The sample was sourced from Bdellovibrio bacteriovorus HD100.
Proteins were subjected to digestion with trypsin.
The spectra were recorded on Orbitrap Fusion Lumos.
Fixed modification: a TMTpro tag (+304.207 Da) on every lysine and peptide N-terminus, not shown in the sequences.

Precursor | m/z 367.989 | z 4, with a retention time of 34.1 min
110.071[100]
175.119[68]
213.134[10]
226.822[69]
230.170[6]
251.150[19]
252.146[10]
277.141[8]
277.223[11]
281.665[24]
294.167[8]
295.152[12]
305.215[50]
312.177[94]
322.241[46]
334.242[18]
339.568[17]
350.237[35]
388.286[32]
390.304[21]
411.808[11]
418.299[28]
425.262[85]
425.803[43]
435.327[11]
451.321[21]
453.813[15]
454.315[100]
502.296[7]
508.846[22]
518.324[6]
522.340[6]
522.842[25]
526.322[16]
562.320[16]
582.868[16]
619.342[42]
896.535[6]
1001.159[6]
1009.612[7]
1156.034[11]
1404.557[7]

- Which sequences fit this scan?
  LKGHLHR (0.99)

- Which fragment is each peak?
  * 110.071 = imm(H)
* 175.119 = y1
* 213.134 = y3²⁺
* 251.150 = HL internal
* 281.665 = y4²⁺
* 294.167 = y2-H2O
* 295.152 = y2-NH3
* 305.215 = cleaved tag
* 312.177 = y2
* 390.304 = a1
* 418.299 = b1
* 425.262 = y3
* 425.803 = b2²⁺
* 454.315 = b3²⁺
* 522.842 = b4²⁺
* 526.322 = y6²⁺
* 562.320 = y4
* 619.342 = y5

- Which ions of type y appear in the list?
  y1, y2, y3, y4, y5 and y6.

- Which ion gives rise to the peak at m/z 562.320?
  m/z 562.320 represents y4, namely the last 4 residues (HLHR), charge 1+.

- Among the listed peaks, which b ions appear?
  b1, b2, b3 and b4.